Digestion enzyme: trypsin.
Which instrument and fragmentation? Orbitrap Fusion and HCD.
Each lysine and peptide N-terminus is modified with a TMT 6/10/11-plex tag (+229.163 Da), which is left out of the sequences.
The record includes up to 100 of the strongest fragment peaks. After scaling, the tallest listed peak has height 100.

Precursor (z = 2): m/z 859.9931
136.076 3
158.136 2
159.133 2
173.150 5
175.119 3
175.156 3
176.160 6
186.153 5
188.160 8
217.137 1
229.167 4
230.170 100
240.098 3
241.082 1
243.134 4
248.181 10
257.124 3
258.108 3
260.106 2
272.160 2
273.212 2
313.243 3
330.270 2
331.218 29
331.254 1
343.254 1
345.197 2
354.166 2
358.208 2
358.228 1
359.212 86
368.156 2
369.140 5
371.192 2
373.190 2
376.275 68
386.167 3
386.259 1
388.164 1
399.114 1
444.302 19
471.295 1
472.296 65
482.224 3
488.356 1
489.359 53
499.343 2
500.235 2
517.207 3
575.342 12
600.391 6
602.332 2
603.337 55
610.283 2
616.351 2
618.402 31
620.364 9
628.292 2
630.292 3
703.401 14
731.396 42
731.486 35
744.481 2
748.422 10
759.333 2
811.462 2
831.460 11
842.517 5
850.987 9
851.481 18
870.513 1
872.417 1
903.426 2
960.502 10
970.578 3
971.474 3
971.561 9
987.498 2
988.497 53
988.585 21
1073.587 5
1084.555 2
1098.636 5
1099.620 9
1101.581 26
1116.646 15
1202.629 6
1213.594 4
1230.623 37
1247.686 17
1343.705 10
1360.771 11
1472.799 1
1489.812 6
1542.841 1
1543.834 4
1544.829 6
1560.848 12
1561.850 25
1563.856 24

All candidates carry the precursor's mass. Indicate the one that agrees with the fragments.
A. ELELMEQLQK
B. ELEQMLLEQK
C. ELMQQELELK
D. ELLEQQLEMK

The answer is C, ELMQQELELK.

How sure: 99%
Peaks accounted for:
| m/z | ion |
|---|---|
| 230.170 | whole tag |
| 240.098 | int(QE-18) |
| 243.134 | int(EL) |
| 257.124 | int(QQ) |
| 258.108 | int(QE) |
| 260.106 | int(MQ) |
| 331.218 | a1 |
| 359.212 | b1 |
| 368.156 | int(QQE-18) |
| 371.192 | int(QEL) |
| 373.190 | int(LMQ) |
| 376.275 | y1 |
| 386.167 | int(QQE) |
| 388.164 | int(MQQ) |
| 444.302 | a2 |
| 472.296 | b2 |
| 489.359 | y2 |
| 500.235 | int(QELE) |
| 517.207 | int(MQQE) |
| 575.342 | a3 |
| 600.391 | y3-18 |
| 603.337 | b3 |
| 618.402 | y3 |
| 703.401 | a4 |
| 731.396 | b4 |
| 731.486 | y4 |
| 842.517 | y5-18 |
| 850.987 | p-18^2 |
| 851.481 | p-17^2 |
| 960.502 | a6 |
| 970.578 | y6-18 |
| 971.474 | b6-17 |
| 971.561 | y6-17 |
| 988.497 | b6 |
| 988.585 | y6 |
| 1073.587 | a7 |
| 1084.555 | b7-17 |
| 1098.636 | y7-18 |
| 1099.620 | y7-17 |
| 1101.581 | b7 |
| 1116.646 | y7 |
| 1202.629 | a8 |
| 1213.594 | b8-17 |
| 1230.623 | b8 |
| 1247.686 | y8 |
| 1343.705 | b9 |
| 1360.771 | y9 |